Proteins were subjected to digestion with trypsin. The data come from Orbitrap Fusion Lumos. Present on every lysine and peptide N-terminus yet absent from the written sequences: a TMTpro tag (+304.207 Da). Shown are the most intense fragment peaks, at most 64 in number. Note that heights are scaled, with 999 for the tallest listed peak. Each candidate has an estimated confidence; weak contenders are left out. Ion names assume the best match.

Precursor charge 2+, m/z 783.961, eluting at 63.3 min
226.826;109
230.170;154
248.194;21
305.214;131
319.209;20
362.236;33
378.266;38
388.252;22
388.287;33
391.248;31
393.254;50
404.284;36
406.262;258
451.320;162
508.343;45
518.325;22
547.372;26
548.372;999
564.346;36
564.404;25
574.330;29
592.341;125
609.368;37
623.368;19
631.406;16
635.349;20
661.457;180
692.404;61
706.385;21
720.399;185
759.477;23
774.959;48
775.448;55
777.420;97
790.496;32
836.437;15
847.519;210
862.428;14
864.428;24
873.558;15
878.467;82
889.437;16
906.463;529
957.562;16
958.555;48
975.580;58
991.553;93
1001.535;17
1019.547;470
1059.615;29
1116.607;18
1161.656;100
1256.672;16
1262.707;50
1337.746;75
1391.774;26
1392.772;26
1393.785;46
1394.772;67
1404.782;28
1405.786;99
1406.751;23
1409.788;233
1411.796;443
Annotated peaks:
intact tag	305.214
a1	378.266
b1	406.262
y1	451.320
y2	548.372
a2	564.346
b2-H2O	574.330
b2	592.341
y3	661.457
a3	692.404
b3	720.399
prec-H2O^2+	774.959
prec-NH3^2+	775.448
b4	777.420
y4	790.496
y5	847.519
a5	878.467
b5-NH3	889.437
b5	906.463
y6-H2O	957.562
y6-NH3	958.555
y6	975.580
a6	991.553
b6-H2O	1001.535
b6	1019.547
b7	1116.607
y7	1161.656
Possible identities: {"TWQGELPK": "99%"}
PTMs: only the fixed ones
Formula: C60[13C]14H117N13[15N]4O19
Calculated mass: 1565.9063 Da
Matched intensity: 67%
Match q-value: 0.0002